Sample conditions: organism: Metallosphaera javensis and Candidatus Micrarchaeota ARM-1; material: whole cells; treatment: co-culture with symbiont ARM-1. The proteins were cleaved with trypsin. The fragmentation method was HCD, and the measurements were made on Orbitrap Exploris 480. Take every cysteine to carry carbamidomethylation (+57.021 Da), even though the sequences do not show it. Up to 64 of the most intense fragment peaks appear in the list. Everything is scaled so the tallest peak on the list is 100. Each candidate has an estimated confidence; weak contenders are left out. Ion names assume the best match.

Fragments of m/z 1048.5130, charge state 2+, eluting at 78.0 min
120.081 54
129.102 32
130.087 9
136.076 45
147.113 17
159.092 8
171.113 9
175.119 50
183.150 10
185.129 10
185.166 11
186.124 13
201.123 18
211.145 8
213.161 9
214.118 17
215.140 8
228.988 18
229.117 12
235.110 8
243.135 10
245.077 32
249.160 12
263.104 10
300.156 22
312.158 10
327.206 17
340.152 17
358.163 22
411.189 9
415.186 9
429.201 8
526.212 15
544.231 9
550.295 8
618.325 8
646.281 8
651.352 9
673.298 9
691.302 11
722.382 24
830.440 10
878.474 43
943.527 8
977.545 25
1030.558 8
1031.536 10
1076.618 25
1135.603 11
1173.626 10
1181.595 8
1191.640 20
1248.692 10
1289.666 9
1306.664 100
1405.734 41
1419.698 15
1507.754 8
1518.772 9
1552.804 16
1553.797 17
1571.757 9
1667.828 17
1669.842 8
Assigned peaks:
y1 175.119
y4 550.295
y5 651.352
y6 722.382
y8 878.474
y9 977.545
y10 1076.618
y11 1191.640
y12 1306.664
y13 1405.734
y14 1552.804
y15 1667.828
b2 245.077
b3 358.163
b4 429.201
b5 544.231
b6 691.302
y11-H2O 1173.626
b3-H2O 340.152
b4-H2O 411.189
b5-H2O 526.212
internal VA 171.113
internal LA 185.129
internal DL-CO 201.123
internal DL 229.117
internal DF-CO 235.110
internal DF 263.104
internal DLA 300.156
internal VGVA 327.206
internal DLAD 415.186
Imm-F 120.081
y14 iso1 1553.797
Proposed sequence: EDLADFVDDVVGVATFLDR
Assignment confidence: 99%
Modifications: none | Molecular formula: C93H142N22O33 | Calculated monoisotopic mass: 2095.0110 Da | Error: +0.2 ppm | Explained intensity: 65% | Precursor neutral mass: 2095.011 Da | Order not shown by the fragments: E1-D2, G12-V13, F16-D18